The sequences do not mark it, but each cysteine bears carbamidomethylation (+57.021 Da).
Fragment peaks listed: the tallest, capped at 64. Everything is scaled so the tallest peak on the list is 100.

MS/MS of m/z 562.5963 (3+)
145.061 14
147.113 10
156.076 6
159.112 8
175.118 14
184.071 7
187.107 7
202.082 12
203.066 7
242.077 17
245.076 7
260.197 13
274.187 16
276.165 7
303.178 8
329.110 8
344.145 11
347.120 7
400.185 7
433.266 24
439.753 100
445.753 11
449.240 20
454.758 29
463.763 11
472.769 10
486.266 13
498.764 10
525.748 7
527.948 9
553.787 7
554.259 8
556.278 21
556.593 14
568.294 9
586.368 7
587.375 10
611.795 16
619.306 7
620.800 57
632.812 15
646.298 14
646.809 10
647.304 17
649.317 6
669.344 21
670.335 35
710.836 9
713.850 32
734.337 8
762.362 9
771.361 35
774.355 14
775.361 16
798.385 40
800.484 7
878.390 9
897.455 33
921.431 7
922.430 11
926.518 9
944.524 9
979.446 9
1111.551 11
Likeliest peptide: GSDSVEDVVETQHQR
Conf.: 0.99
Modifications: none
Theoretical neutral mass: 1684.7653 Da
Mass error: +1.1 ppm
Share of listed intensity explained: 47%
Cleavages seen: 12 of 14
Order not fixed by the main ion series: G1-S2, Q12-H13
Fragment matches:
175.118 → y1
303.178 → y2
568.294 → y4
669.344 → y5
798.385 → y6
897.455 → y7
498.764 → y8++
1111.551 → y9
556.278 → y9++
620.800 → y10++
670.335 → y11++
713.850 → y12++
771.361 → y13++
145.061 → b2
347.120 → b4
611.795 → y10-H2O++
762.362 → y13-H2O++
242.077 → b3-H2O
329.110 → b4-H2O
556.593 → parent-H2O+++
159.112 → int. SV-CO
187.107 → int. SV
203.066 → int. SD
245.076 → int. ED
344.145 → int. VED

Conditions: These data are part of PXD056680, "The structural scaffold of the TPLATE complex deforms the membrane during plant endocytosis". The analysed material came from Arabidopsis thaliana. Protease used: trypsin.